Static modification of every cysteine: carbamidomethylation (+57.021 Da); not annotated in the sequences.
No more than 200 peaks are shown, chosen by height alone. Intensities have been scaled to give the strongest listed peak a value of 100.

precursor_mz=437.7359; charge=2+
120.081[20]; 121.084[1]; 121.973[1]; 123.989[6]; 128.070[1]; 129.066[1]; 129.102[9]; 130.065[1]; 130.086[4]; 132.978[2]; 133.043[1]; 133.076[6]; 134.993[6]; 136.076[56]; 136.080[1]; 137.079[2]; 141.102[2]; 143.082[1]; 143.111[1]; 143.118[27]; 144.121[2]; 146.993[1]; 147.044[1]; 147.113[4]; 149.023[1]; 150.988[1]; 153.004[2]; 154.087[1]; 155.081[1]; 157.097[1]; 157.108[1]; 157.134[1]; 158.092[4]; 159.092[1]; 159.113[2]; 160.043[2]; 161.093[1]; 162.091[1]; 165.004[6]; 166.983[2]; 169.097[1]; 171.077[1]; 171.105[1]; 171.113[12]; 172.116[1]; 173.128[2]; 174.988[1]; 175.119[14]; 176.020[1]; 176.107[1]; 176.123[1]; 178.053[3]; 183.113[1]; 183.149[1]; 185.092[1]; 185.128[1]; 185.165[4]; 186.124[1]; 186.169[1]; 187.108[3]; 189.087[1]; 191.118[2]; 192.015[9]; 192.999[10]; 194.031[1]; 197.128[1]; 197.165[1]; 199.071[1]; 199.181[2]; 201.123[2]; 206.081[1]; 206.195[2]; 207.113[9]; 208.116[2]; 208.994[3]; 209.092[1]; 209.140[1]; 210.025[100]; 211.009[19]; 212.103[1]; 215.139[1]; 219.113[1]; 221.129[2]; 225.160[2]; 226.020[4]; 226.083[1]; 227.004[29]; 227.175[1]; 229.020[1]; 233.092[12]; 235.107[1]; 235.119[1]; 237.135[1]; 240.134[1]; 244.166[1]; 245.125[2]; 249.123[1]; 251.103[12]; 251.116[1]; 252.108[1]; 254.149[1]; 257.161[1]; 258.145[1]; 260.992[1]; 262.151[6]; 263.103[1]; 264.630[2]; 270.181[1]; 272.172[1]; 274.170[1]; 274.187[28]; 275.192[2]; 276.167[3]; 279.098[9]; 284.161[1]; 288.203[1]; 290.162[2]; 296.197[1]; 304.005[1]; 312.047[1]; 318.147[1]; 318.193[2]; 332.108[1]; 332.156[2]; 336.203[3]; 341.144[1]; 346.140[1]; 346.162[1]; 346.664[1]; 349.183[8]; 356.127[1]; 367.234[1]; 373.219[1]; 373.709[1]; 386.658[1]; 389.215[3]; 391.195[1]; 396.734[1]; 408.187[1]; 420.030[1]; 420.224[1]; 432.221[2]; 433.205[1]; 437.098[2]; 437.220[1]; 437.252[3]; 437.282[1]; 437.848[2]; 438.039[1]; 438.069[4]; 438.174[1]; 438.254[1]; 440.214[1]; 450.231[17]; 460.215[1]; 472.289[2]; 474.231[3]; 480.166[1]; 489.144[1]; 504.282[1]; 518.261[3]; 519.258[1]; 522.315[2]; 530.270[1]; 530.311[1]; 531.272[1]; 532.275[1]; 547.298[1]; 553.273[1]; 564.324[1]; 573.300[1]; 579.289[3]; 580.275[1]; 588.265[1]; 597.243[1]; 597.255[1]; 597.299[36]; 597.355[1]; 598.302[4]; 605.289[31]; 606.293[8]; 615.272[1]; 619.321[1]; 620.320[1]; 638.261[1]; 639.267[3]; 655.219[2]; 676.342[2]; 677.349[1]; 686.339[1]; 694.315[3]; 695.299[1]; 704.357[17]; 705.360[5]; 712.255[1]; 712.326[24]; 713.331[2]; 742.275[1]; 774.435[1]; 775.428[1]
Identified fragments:
- a_2, 143.118
- a_2 M+1, 144.121
- y_1-H2O, 157.108
- y_1-NH3, 158.092
- b_2, 171.113
- b_2 M+1, 172.116
- y_1, 175.119
- y_1 M+1, 176.123
- y_4-NH3++, 251.116
- y_2-NH3, 257.161
- b_3, 270.181
- y_2, 274.187
- y_2 M+1, 275.192
- int SED, 332.108
- y_3, 389.215
- y_4, 518.261
- y_5-NH3, 588.265
- y_5, 605.289
- y_5 M+1, 606.293
- y_6, 704.357
- y_6 M+1, 705.360
Proposed peptide: GLVSEDVR (0.99)
Theoretical neutral mass: 873.4556 Da
Error: +1.9 ppm
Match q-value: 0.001
Protein's organism: Homo sapiens

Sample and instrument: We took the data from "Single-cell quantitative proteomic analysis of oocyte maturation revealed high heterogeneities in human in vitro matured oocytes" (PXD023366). Organism(s): Homo sapiens. Experimental condition: material: oocyte (single cell); time: germinal vesicle stage; treatment: none (immature). Proteolysis: trypsin. Setup: Q Exactive HF, HCD.